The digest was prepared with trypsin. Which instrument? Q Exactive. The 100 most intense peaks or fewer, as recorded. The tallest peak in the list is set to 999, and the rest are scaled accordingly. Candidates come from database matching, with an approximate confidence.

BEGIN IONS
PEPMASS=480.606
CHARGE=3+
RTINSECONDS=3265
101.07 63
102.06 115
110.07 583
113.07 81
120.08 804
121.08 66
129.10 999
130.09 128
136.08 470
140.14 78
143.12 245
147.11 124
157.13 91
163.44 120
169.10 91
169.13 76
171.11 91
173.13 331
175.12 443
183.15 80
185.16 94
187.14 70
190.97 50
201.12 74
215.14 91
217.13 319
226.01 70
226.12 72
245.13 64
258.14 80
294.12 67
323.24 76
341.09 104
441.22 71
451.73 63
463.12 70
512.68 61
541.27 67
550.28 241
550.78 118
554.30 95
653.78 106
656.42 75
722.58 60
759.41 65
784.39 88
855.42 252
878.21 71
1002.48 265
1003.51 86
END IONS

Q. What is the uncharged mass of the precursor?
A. It comes to 1438.796 Da, via (m/z − 1.00728) × 3.

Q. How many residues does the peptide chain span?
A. 12 residues in total.

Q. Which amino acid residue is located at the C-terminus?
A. R (arginine).

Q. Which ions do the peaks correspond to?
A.
immonium F: 120.08
immonium H: 110.07
y1: 175.12
y8: 1002.48
y7: 855.42
y9 2+: 550.28
y9 2+ iso1: 550.78
immonium E: 102.06
y4: 554.30
y6: 784.39
b3-H2O: 323.24
y3: 441.22
y9-H2O 2+: 541.27
immonium F iso1: 121.08

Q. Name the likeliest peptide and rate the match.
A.
1) KLVPFATELHER, 0.99

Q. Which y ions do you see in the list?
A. y1, y3, y4, y6, y7, y8 and y9.

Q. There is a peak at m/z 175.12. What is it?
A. m/z: 175.12 | Ion: y1 | Description: the last residue (R), charge 1+

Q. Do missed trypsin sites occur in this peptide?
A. Cleavage did not occur after K1; the total is 1.

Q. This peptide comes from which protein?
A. Apolipoprotein A-IV (APOA4, O46409), residues 79 to 90; the same sequence is also encoded elsewhere (other genes: 1).